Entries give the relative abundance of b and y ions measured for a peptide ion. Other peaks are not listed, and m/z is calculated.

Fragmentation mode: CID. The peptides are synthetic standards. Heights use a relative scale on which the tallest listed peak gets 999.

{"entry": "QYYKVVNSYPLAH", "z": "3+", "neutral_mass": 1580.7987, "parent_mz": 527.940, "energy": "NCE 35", "mass_to_charge": [156.08, 170.60, 219.13, 227.11, 292.13, 300.66, 340.20, 341.68, 344.18, 391.22, 401.20, 437.25, 448.24, 450.73, 455.19, 491.75, 500.27, 564.31, 573.28, 583.29, 600.31, 621.81, 678.35, 682.36, 687.35, 713.87, 727.38, 781.42, 801.39, 895.47, 900.46, 982.50, 1145.56], "RelativeIntensity": [152, 25, 51, 25, 25, 38, 25, 38, 25, 215, 164, 557, 126, 63, 51, 126, 76, 392, 253, 89, 190, 38, 152, 392, 202, 999, 25, 190, 164, 25, 25, 38, 51], "annotation": ["y1", "y3(2+)", "y4(2+)", "y2", "b2", "y5(2+)", "y3", "b5(2+)", "y6(2+)", "b6(2+)", "y7(2+)", "y4", "b7(2+)", "y8(2+)", "b3", "b8(2+)", "y9(2+)", "y10(2+)", "b9(2+)", "b4", "y5", "b10(2+)", "b11(2+)", "b5", "y6", "b12(2+)", "y12(2+)", "b6", "y7", "b7", "y8", "b8", "b9"]}

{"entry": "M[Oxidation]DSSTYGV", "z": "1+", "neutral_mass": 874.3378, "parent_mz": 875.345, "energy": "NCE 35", "mass_to_charge": [263.07, 338.17, 350.10, 437.13, 439.22, 526.25, 538.18, 613.28, 701.24, 728.31, 758.27], "RelativeIntensity": [40, 20, 110, 30, 70, 30, 130, 100, 999, 90, 300], "annotation": ["b2", "y3", "b3", "b4", "y4", "y5", "b5", "y6", "b6", "y7", "b7"]}

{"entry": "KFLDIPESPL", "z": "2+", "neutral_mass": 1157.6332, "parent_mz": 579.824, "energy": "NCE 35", "mass_to_charge": [229.15, 316.19, 357.71, 389.25, 465.75, 504.28, 514.28, 542.28, 617.37, 655.37, 714.42, 770.39, 843.46, 930.49, 1027.55], "RelativeIntensity": [180, 50, 20, 30, 60, 100, 140, 999, 919, 60, 10, 30, 70, 260, 20], "annotation": ["y2", "y3", "b6(2+)", "b3", "b8(2+)", "b4", "b9(2+)", "y5", "b5", "y6", "b6", "y7", "b7", "b8", "b9"]}

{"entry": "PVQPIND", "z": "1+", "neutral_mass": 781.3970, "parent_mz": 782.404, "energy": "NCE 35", "mass_to_charge": [248.09, 325.19, 361.17, 422.24, 458.22, 535.32, 586.28, 649.37], "RelativeIntensity": [70, 320, 20, 30, 999, 130, 210, 200], "annotation": ["y2", "b3", "y3", "b4", "y4", "b5", "y5", "b6"]}

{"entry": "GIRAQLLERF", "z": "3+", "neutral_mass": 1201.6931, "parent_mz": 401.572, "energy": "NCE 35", "mass_to_charge": [166.09, 171.11, 199.63, 226.12, 263.66, 282.66, 320.20, 322.19, 327.21, 339.20, 376.74, 438.75, 441.26, 451.23, 516.80, 519.31, 526.31, 564.31, 639.39, 677.40], "RelativeIntensity": [134, 60, 30, 30, 194, 373, 477, 75, 45, 194, 447, 75, 30, 999, 597, 373, 209, 671, 343, 179], "annotation": ["y1", "b2", "b4(2+)", "y3(2+)", "b5(2+)", "y4(2+)", "b6(2+)", "y2", "b3", "y5(2+)", "b7(2+)", "y7(2+)", "b8(2+)", "y3", "y8(2+)", "b9(2+)", "b5", "y4", "b6", "y5"]}

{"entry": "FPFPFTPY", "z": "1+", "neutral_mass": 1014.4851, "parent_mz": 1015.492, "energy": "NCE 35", "mass_to_charge": [380.18, 392.20, 489.25, 527.25, 624.30, 636.32, 737.37, 771.37, 834.42, 868.42], "RelativeIntensity": [108, 169, 184, 15, 692, 169, 999, 384, 31, 77], "annotation": ["y3", "b3", "b4", "y4", "y5", "b5", "b6", "y6", "b7", "y7"]}

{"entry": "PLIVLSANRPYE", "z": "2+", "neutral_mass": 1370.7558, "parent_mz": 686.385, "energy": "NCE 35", "mass_to_charge": [211.14, 311.12, 324.23, 408.18, 423.30, 475.24, 482.80, 524.77, 531.33, 536.38, 564.28, 581.32, 612.86, 623.41, 637.86, 678.32, 694.45, 749.36, 808.49, 836.39, 949.47, 964.59, 1048.54, 1161.63, 1224.71], "RelativeIntensity": [120, 40, 240, 300, 340, 20, 80, 20, 60, 390, 250, 50, 470, 200, 30, 180, 20, 380, 80, 999, 619, 559, 430, 250, 20], "annotation": ["b2", "y2", "b3", "y3", "b4", "y8(2+)", "b9(2+)", "y9(2+)", "b10(2+)", "b5", "y4", "y10(2+)", "b11(2+)", "b6", "y11(2+)", "y5", "b7", "y6", "b8", "y7", "y8", "b9", "y9", "y10", "b11"]}